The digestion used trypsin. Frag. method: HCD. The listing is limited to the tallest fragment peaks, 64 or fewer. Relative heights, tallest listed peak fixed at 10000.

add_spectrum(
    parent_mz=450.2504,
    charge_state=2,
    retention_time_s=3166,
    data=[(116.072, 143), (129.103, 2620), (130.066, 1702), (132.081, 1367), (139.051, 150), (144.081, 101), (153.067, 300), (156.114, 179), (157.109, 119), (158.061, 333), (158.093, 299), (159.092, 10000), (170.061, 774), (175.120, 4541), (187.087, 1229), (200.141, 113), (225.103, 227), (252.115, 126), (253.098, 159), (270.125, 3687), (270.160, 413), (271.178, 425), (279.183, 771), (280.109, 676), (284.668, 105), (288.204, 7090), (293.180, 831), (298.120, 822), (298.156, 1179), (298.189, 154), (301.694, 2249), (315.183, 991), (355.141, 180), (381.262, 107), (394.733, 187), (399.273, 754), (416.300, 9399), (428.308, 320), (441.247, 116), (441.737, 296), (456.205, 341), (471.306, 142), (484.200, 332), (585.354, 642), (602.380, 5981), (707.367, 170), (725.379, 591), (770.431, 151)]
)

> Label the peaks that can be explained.
159.092 is immonium W | 416.300 is y3 | 288.204 is y2 | 602.380 is y4 | 175.120 is y1 | 270.125 is a2 | 301.694 is y4^2 | 315.183 is int WK | 293.180 is y4-17^2 | 298.120 is b2 | 399.273 is y3-17 | 280.109 is b2-18 | 585.354 is y4-17 | 725.379 is b5 | 271.178 is y2-17 | 456.205 is a3 | 484.200 is b3 | 158.093 is y1-17 | 441.737 is parent-17^2 | 394.733 is y5^2 | 707.367 is b5-18 | 157.109 is y1-18 | 441.247 is parent-18^2

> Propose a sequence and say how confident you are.
  (pyro)-QWWKLR, 99%